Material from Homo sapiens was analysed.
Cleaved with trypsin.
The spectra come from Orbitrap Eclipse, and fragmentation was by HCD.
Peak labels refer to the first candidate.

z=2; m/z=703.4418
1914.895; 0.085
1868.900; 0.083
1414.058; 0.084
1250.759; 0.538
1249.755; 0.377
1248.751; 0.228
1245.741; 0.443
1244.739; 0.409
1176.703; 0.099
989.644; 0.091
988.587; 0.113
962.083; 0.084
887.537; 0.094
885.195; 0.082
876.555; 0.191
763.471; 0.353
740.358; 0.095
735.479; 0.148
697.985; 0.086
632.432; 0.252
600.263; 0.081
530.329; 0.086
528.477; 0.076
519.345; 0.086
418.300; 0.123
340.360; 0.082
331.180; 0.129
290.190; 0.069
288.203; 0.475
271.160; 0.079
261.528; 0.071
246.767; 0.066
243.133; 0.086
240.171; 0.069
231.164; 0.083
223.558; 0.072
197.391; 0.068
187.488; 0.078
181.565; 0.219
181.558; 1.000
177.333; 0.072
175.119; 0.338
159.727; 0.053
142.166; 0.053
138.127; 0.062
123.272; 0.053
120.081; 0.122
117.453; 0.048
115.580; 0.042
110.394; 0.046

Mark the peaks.
175.12 → y1 +R
288.20 → y2 +L
530.33 → y4 +LE
887.54 → y7 +LML
988.59 → y8 +T
418.30 → b1 +[TMTpro]-L
519.35 → b2 +T
632.43 → b3 +L
763.47 → b4 +M
876.56 → b5 +L
989.64 → b6 +L
735.48 → a4

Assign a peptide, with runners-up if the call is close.
[TMTpro]-LTLMLLELR
Estimated confidence: 0.99

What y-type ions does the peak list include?
y1, y2, y4, y7 and y8.

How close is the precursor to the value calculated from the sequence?
The m/z calculates to 703.4422, so the error is -0.6 ppm.

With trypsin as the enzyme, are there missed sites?
Missed cleavages: none.